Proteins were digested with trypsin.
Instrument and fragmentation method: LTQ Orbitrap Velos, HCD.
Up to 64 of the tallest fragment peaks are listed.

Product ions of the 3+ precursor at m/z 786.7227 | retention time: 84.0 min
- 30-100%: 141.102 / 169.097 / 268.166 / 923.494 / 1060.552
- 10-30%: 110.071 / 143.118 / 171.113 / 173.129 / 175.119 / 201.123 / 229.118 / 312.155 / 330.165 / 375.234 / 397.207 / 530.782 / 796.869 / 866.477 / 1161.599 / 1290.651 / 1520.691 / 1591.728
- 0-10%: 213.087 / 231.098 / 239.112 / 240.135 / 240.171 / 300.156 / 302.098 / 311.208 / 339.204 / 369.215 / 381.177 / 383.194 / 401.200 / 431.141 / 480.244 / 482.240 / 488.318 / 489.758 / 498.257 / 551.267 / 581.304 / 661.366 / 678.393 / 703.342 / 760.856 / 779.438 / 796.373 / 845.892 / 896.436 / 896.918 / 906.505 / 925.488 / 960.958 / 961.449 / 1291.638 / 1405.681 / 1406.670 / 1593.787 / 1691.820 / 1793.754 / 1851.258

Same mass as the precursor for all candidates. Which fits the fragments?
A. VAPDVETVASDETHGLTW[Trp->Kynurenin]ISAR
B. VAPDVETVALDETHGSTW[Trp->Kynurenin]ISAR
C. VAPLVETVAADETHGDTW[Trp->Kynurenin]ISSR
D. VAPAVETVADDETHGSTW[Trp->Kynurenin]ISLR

D fits best. Match counts for b and y ions: 4 for A, 4 for B, 3 for C and 24 for D.

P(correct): 90%
Annotated peaks:
110.071: Imm-H
141.102: internal AP-CO
143.118: a2+
169.097: internal AP
171.113: b2+
173.129: internal TV-CO
175.119: y1+
201.123: internal TV
213.087: internal ET-H2O
229.118: internal VE
231.098: internal ET
239.112: internal TH
240.135: internal APA
240.171: a3+
268.166: b3+
300.156: internal AVE
302.098: internal ADD
311.208: a4+
312.155: internal VET-H2O
330.165: internal VET
339.204: b4+
375.234: y3+
397.207: internal PAVE
401.200: internal AVET
431.141: internal ADDE
488.318: y4+
498.257: internal PAVET
530.782: y9++
581.304: y10++
661.366: y5-NH3+
678.393: y5+
703.342: y12++
760.856: y13++
779.438: y6+
796.373: y14++
796.869: y14++ isotope
845.892: y15++
866.477: y7+
896.436: y16++
923.494: y8+
960.958: y17++
1060.552: y9+
1161.599: y10+
1290.651: y11+
1405.681: y12+
1520.691: y13+
1591.728: y14+